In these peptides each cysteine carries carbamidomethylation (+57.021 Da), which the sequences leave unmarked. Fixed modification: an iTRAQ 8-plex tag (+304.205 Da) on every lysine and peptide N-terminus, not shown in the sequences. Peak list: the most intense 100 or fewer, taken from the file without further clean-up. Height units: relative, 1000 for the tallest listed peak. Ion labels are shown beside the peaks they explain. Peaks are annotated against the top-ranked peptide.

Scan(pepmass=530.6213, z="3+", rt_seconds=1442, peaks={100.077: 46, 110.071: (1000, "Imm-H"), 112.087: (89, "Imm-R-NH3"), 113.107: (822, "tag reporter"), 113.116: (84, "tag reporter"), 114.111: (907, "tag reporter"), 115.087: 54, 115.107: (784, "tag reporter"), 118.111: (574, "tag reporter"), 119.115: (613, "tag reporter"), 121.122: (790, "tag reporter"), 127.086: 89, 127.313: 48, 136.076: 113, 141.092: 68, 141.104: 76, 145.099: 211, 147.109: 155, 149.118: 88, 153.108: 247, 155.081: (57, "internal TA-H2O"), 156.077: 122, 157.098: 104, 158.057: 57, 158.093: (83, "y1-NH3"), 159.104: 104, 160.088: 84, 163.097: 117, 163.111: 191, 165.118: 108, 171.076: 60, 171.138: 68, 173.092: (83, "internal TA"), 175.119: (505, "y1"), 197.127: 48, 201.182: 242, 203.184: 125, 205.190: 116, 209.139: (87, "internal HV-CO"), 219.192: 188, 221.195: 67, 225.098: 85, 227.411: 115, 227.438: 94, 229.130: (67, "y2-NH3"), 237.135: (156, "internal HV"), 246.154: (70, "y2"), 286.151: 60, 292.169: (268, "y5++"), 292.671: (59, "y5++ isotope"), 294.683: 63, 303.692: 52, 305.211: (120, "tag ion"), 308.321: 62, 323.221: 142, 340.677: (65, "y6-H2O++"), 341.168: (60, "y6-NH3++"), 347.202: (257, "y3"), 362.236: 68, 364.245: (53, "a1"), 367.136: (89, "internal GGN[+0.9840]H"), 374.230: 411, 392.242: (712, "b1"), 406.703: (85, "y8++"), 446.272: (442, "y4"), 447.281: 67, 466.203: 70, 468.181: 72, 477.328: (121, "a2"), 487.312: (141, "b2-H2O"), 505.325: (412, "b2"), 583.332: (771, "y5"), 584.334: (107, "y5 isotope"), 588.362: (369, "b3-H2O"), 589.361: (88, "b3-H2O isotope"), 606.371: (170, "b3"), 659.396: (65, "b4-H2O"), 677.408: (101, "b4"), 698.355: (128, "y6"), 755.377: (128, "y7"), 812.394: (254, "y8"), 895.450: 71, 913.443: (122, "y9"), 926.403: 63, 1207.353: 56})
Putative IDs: {"SLTATGGN[+0.9840]HVTAR": "very high"}
Elemental formula: C59[13C]7H112N21[15N]O23
Calculated monoisotopic mass: 1588.8476 Da
Backbone bonds with an ion: 12 of 12
Neutral mass: 1588.842 Da

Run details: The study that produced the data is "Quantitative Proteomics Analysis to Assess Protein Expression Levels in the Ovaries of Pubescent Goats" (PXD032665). The sample was taken from Capra hircus. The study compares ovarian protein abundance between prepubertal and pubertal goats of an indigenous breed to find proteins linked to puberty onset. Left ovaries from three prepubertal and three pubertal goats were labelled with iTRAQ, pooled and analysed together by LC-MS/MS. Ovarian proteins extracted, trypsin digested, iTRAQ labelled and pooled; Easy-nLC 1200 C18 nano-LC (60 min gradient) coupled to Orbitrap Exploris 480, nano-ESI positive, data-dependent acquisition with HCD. Protease for the digest: trypsin.